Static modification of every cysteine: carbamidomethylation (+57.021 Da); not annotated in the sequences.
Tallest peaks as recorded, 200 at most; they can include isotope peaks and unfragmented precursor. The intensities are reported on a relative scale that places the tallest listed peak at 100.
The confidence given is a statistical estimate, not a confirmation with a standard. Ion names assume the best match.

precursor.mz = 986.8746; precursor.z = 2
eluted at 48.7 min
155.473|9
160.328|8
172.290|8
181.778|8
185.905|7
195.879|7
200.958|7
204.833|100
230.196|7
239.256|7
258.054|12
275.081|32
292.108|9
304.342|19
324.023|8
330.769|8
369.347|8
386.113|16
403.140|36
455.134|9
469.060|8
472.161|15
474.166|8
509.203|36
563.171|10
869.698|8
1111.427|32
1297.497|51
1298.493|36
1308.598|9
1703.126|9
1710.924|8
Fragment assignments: 1297.497 y11, 509.203 y4, 1298.493 y11 isotope, 403.140 b3, 275.081 b2, 1111.427 y9, 386.113 b3-NH3, 258.054 b2-NH3, 563.171 b4
First choice: CNQCIGEANCAWCSDK
Certainty: very likely, 90%
Mods: only the fixed ones
Molecular formula: C76H117N25O29S4
Theoretical neutral mass: 1971.7332 Da
Precursor error: +0.7 ppm
Matched intensity: 47%
Backbone bonds with an ion: 6 of 15
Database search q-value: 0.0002
Neutral mass: 1971.735 Da
Order taken from the database: C1-N2, G6-E7, A8-W12, C13-K16

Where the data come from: Proteins were proteolysed with trypsin. Instrument of acquisition: Q Exactive.